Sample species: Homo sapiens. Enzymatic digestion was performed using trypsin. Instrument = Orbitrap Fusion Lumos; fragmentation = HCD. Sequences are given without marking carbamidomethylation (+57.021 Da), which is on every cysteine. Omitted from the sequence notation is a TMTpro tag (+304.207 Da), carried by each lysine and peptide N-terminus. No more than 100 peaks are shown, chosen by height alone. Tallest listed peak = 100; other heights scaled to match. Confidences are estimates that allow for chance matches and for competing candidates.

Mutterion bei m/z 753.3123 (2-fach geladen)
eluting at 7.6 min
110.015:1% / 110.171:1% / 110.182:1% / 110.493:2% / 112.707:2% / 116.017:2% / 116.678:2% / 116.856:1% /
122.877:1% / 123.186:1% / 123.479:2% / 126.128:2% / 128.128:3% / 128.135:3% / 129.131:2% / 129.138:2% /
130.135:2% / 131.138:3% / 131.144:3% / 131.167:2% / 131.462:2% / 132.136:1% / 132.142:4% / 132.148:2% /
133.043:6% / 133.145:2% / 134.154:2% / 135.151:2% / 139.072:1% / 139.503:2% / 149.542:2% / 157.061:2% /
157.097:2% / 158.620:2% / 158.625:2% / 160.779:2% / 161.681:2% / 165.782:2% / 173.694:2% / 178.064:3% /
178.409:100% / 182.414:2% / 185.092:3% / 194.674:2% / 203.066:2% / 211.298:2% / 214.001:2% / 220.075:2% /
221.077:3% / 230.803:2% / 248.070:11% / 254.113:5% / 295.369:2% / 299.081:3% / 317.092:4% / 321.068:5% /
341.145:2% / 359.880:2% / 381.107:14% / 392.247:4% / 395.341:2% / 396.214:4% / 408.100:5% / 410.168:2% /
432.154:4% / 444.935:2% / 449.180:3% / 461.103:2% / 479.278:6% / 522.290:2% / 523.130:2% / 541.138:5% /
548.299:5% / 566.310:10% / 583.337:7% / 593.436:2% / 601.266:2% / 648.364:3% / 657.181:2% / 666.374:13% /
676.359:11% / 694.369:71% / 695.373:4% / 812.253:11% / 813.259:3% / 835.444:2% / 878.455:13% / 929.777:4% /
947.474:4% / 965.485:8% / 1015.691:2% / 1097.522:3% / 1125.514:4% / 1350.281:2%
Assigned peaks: 221.077 -> y2 | 381.107 -> y3 | 541.138 -> y4 | 812.253 -> y7 | 392.247 -> b1 | 479.278 -> b2 | 566.310 -> b3 | 694.369 -> b4 | 878.455 -> b6 | 965.485 -> b7 | 1125.514 -> b8 | 203.066 -> y2-H2O | 523.130 -> y4-H2O | 548.299 -> b3-H2O | 676.359 -> b4-H2O | 947.474 -> b7-H2O | 666.374 -> a4 | 1097.522 -> a8 | 157.097 -> internal PS-CO | 185.092 -> internal PS | 220.075 -> internal SC-CO | 248.070 -> internal SC | 321.068 -> internal CC | 408.100 -> internal SCC | 432.154 -> internal PSSC | 133.043 -> imm. C(cam) | 126.128 -> reporter ion | 128.128 -> reporter ion | 128.135 -> reporter ion | 129.131 -> reporter ion | 129.138 -> reporter ion | 130.135 -> reporter ion | 131.138 -> reporter ion | 131.144 -> reporter ion | 132.136 -> reporter ion | 132.142 -> reporter ion | 132.148 -> reporter ion | 133.145 -> reporter ion | 134.154 -> reporter ion | 135.151 -> reporter ion | 695.373 -> b4 13C | 813.259 -> y7 13C
ID: SSSQPSSCCSD (99%)
Theoretical neutral mass: 1504.6095 Da | Share of listed intensity explained: 56% | Precursor neutral mass: 1504.610 Da | Specificity: one end was not made by the enzyme